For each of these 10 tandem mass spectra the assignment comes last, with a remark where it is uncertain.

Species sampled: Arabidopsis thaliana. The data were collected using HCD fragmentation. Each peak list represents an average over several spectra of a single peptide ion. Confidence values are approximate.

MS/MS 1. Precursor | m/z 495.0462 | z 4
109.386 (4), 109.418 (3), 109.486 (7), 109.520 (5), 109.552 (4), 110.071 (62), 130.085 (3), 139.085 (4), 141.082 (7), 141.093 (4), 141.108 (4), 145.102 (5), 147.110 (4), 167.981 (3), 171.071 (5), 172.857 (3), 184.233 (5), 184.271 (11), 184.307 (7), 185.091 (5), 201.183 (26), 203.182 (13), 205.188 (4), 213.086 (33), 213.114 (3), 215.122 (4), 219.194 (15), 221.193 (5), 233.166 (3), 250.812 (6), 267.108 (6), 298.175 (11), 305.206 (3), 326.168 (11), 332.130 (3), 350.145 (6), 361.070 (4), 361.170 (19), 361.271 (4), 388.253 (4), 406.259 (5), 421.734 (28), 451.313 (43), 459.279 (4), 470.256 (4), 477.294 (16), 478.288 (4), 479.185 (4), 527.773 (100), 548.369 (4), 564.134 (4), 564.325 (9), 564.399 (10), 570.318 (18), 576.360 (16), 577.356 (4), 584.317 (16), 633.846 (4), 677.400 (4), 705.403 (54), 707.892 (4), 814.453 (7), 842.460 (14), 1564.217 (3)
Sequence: [+304.2054]-TAVEHPDIVFLK[+304.2054] - 99%
Modifications: an iTRAQ 8-plex tag on the N-terminus and an iTRAQ 8-plex tag on K12; Elemental formula: C78[13C]14H149N21[15N]2O24; Monoisotopic mass: 1976.1556 Da; Backbone bonds with an ion: 11 of 11
Marked peaks: {"imm H": 110.071, "PD-CO internal": 185.091, "PD internal": 213.086, "EH internal": 267.108, "tag ion": 305.206, "PDI internal": 326.168, "HPD internal": 350.145, "b1": 406.259, "b5²⁺": 421.734, "y1": 451.313, "b2-H2O": 459.279, "b6²⁺": 470.256, "b2": 477.294, "EHPD internal": 479.185, "b7²⁺": 527.773, "a3": 548.369, "y2": 564.399, "b3": 576.360, "b3 M+1": 577.356, "b8²⁺": 584.317, "b9²⁺": 633.846, "a4": 677.400, "b4": 705.403, "b5": 842.460}

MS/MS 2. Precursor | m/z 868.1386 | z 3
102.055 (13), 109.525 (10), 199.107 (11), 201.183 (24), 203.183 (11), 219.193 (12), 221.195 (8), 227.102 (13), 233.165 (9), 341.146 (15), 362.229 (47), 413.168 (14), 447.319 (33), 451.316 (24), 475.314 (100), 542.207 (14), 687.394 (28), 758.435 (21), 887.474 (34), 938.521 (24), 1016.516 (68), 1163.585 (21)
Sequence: [+304.2054]-GIPDAEEFFLQLPENFK[+304.2054] - 99%
Modifications: an iTRAQ 8-plex tag on the N-terminus and an iTRAQ 8-plex tag on K17; Elemental formula: C108[13C]14H184N26[15N]2O34; Monoisotopic mass: 2601.3940 Da; Backbone bonds with an ion: 9 of 16
Marked peaks: {"imm E": 102.055, "PE-CO internal": 199.107, "PE internal": 227.102, "PEN internal": 341.146, "b1": 362.229, "PDAE internal": 413.168, "a2": 447.319, "y1": 451.316, "b2": 475.314, "PDAEE internal": 542.207, "b4": 687.394, "b5": 758.435, "b6": 887.474, "y5": 938.521, "b7": 1016.516, "b8": 1163.585}

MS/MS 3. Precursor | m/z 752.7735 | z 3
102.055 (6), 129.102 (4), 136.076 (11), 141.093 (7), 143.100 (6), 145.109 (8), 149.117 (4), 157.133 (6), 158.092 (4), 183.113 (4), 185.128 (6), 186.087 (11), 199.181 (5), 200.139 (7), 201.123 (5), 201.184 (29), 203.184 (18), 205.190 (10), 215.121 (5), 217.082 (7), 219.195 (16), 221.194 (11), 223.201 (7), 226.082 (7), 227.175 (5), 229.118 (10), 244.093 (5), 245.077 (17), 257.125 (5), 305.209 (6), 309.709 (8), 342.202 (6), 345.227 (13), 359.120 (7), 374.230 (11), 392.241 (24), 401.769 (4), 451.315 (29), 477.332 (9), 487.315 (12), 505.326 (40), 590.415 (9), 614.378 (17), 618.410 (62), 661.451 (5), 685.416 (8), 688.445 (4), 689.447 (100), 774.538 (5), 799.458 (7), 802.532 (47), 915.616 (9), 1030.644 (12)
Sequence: [+304.2054]-SLLALLDENIANAYK[+304.2054] - 99%
Modifications: an iTRAQ 8-plex tag on the N-terminus and an iTRAQ 8-plex tag on K15; Elemental formula: C88[13C]14H170N24[15N]2O30; Monoisotopic mass: 2255.2987 Da; Backbone bonds with an ion: 11 of 14
Marked peaks: {"imm E": 102.055, "imm Y": 136.076, "LA-CO internal": 157.133, "AN-CO internal": 158.092, "LA internal": 185.128, "AN internal": 186.087, "LL-CO internal": 199.181, "LD-CO internal": 201.123, "DE-CO internal": 217.082, "EN-H2O internal": 226.082, "LL internal": 227.175, "LD internal": 229.118, "EN internal": 244.093, "DE internal": 245.077, "ANA internal": 257.125, "tag ion": 305.209, "LLD internal": 342.202, "DEN internal": 359.120, "b1": 392.241, "y1": 451.315, "a2": 477.332, "b2-H2O": 487.315, "b2": 505.326, "a3": 590.415, "y2": 614.378, "b3": 618.410, "a4": 661.451, "y3": 685.416, "b4": 689.447, "a5": 774.538, "y4": 799.458, "b5": 802.532, "b6": 915.616, "b7": 1030.644}

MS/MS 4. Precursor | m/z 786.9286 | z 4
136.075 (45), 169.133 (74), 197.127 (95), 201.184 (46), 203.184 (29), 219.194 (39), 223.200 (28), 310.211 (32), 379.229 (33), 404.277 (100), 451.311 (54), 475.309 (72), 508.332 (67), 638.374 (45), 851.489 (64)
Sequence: [+304.2054]-VAYNVFSDEIPVISLAGIDDVDGK[+304.2054] - 90%
Modifications: an iTRAQ 8-plex tag on the N-terminus and an iTRAQ 8-plex tag on K24; Elemental formula: C128[13C]14H226N32[15N]2O45; Monoisotopic mass: 3143.6852 Da; Backbone bonds with an ion: 6 of 23
Marked peaks: {"imm Y": 136.075, "PV-CO internal": 169.133, "PV internal": 197.127, "IPV internal": 310.211, "b1": 404.277, "y1": 451.311, "b2": 475.309, "y2": 508.332, "b3": 638.374, "b5": 851.489}

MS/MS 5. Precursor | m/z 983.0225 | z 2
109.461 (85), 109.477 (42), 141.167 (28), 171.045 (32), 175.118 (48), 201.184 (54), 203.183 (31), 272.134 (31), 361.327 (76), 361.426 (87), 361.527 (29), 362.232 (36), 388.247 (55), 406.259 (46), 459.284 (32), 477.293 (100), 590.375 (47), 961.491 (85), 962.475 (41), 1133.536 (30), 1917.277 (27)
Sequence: [+304.2054]-TAIIEGDVVGGTC[+57.0215]VNR - 90%
Modifications: an iTRAQ 8-plex tag on the N-terminus and carbamidomethylation on C13; Elemental formula: C75[13C]7H141N24[15N]O28S; Monoisotopic mass: 1964.0304 Da; Backbone bonds with an ion: 6 of 15
Marked peaks: {"y1": 175.118, "y2-NH3": 272.134, "b1": 406.259, "b2-H2O": 459.284, "b2": 477.293, "b3": 590.375, "y9": 961.491, "y11": 1133.536}

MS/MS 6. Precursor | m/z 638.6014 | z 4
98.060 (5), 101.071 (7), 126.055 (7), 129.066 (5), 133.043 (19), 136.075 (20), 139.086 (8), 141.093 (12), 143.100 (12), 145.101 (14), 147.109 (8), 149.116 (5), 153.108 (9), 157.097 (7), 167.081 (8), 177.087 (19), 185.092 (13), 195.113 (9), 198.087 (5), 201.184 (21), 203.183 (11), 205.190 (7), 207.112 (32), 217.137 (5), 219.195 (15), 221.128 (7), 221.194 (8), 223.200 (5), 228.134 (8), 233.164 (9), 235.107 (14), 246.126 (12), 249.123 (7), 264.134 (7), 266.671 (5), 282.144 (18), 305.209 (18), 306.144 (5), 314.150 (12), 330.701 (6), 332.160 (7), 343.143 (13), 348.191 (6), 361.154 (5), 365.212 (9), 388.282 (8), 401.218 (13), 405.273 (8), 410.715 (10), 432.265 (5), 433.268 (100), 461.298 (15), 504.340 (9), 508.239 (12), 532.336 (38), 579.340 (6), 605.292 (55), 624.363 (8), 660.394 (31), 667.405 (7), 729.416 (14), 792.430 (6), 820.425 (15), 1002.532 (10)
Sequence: [+304.2054]-QVQC[+57.0215]ISFIAYK[+304.2054]PPSFTG - 90%
Modifications: an iTRAQ 8-plex tag on the N-terminus, carbamidomethylation on C4 and an iTRAQ 8-plex tag on K11; Elemental formula: C104[13C]14H183N27[15N]2O31S; Monoisotopic mass: 2550.3766 Da; Backbone bonds with an ion: 7 of 16
Marked peaks: {"imm Q": 101.071, "imm C(cam)": 133.043, "imm Y": 136.075, "y2": 177.087, "PPS-H2O internal": 264.134, "PPS internal": 282.144, "tag ion": 305.209, "y3-H2O": 306.144, "PSF-H2O internal": 314.150, "PSF internal": 332.160, "C[+57.0215]IS-H2O internal": 343.143, "ISF internal": 348.191, "C[+57.0215]IS internal": 361.154, "a1": 405.273, "b1": 433.268, "a2": 504.340, "y5": 508.239, "b2": 532.336, "y6": 605.292, "b3": 660.394, "AYK[+304.2054] internal": 667.405, "a4": 792.430, "b4": 820.425, "b6-H2O": 1002.532}

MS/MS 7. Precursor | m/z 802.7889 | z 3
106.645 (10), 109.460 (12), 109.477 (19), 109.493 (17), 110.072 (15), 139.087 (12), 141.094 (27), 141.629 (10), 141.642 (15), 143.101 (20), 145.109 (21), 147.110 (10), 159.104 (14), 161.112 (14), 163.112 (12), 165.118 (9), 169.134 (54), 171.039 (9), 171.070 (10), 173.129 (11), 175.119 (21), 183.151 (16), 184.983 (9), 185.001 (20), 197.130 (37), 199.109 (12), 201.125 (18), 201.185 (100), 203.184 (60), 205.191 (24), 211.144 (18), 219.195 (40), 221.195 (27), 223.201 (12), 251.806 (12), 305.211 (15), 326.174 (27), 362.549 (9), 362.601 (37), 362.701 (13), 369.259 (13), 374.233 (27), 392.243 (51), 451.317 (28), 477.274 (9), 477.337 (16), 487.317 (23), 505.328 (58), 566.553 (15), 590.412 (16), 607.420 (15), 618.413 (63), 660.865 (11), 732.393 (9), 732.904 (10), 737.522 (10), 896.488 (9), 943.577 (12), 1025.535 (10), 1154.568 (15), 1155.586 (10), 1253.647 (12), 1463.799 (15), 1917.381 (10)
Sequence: [+304.2054]-SLLPVEPLVEEC[+57.0215]EK[+304.2054]R - 99%
Modifications: an iTRAQ 8-plex tag on the N-terminus, carbamidomethylation on C12 and an iTRAQ 8-plex tag on K14; Elemental formula: C92[13C]14H180N26[15N]2O32S; Monoisotopic mass: 2405.3450 Da; Backbone bonds with an ion: 10 of 14
Marked peaks: {"y1": 175.119, "tag ion": 305.211, "PVE internal": 326.174, "b1": 392.243, "a2": 477.337, "b2-H2O": 487.317, "b2": 505.328, "a3": 590.412, "y2": 607.420, "b3": 618.413, "y9²⁺": 732.393, "y9²⁺ M+1": 732.904, "y4": 896.488, "b6": 943.577, "y5": 1025.535, "y6": 1154.568, "y6 M+1": 1155.586, "y7": 1253.647}

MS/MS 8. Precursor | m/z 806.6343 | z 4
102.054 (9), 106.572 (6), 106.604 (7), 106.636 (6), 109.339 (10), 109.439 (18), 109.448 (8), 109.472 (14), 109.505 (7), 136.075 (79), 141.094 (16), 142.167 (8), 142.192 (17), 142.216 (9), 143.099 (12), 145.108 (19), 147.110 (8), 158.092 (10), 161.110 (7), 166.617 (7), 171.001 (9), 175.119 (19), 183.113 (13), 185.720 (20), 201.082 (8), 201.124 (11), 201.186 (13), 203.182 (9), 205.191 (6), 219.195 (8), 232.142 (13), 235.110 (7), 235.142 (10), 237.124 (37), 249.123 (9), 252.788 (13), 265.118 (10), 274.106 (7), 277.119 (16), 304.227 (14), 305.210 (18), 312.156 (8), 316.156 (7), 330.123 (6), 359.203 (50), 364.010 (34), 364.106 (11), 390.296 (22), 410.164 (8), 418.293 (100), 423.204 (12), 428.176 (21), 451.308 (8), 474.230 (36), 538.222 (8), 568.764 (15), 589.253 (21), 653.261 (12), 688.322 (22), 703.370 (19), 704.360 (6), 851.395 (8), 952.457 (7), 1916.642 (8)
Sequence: [+304.2054]-LPDSFRPSSNPGTGDFEVTYVDDTM[+15.9949]R - 60% / none of these - 40%
Marked peaks: {"imm E": 102.054, "imm Y": 136.075, "y1-NH3": 158.092, "y1": 175.119, "TGD internal": 274.106, "tag ion": 305.210, "y3-CH4SO": 359.203, "a1": 390.296, "b1": 418.293, "y3": 423.204, "PGTGD internal": 428.176, "y4-CH4SO": 474.230, "y4": 538.222, "y5-CH4SO": 589.253, "y5": 653.261, "y6-CH4SO": 688.322, "b10²⁺": 703.370, "y7-CH4SO": 851.395}

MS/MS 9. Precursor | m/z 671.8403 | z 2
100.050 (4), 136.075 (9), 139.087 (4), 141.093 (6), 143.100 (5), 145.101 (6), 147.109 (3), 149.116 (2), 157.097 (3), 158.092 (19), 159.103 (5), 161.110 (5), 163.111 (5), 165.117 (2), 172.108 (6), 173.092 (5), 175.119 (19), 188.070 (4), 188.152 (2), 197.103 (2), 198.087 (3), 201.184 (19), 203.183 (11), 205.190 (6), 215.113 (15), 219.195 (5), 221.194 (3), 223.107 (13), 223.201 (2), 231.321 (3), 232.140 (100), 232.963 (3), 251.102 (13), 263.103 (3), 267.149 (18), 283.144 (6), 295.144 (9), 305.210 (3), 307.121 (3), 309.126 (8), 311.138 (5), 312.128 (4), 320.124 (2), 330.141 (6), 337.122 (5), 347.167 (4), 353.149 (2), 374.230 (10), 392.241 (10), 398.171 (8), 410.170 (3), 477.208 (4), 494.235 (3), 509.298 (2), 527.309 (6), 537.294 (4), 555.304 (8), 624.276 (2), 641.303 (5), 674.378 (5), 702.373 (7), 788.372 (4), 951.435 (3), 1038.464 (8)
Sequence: [+304.2054]-SYFFFDGR - 99%
Modifications: an iTRAQ 8-plex tag on the N-terminus; Elemental formula: C58[13C]7H87N14[15N]O16; Monoisotopic mass: 1341.6660 Da; Backbone bonds with an ion: 7 of 7
Marked peaks: {"imm Y": 136.075, "y1-NH3": 158.092, "y1": 175.119, "y2-NH3": 215.113, "y2": 232.140, "FD internal": 263.103, "FF-CO internal": 267.149, "YF-CO internal": 283.144, "FF internal": 295.144, "tag ion": 305.210, "YF internal": 311.138, "FDG internal": 320.124, "y3-NH3": 330.141, "y3": 347.167, "b1": 392.241, "FFD internal": 410.170, "y4-NH3": 477.208, "y4": 494.235, "a2": 527.309, "b2-H2O": 537.294, "b2": 555.304, "y5-NH3": 624.276, "y5": 641.303, "a3": 674.378, "b3": 702.373, "y6": 788.372, "y7": 951.435}

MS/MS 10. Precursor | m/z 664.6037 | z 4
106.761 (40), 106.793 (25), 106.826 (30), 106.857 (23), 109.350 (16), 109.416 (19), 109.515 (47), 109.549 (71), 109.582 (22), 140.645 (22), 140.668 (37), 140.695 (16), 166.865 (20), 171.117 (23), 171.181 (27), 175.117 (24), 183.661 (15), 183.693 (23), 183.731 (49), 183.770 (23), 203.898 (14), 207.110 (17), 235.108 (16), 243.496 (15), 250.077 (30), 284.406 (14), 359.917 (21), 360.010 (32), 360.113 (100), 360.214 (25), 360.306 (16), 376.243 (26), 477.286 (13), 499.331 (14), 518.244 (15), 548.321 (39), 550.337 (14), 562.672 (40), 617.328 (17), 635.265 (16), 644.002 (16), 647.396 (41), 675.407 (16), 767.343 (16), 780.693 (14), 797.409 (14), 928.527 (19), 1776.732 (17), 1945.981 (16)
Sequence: [+304.2054]-ATAVFINSFEDLDPTLTNNLR - 90%
Modifications: an iTRAQ 8-plex tag on the N-terminus; Elemental formula: C111[13C]7H187N30[15N]O38; Monoisotopic mass: 2654.3859 Da; Backbone bonds with an ion: 7 of 20
Marked peaks: {"y1": 175.117, "b1": 376.243, "b2": 477.286, "b3": 548.321, "y5": 617.328, "b4": 647.396, "y8": 928.527}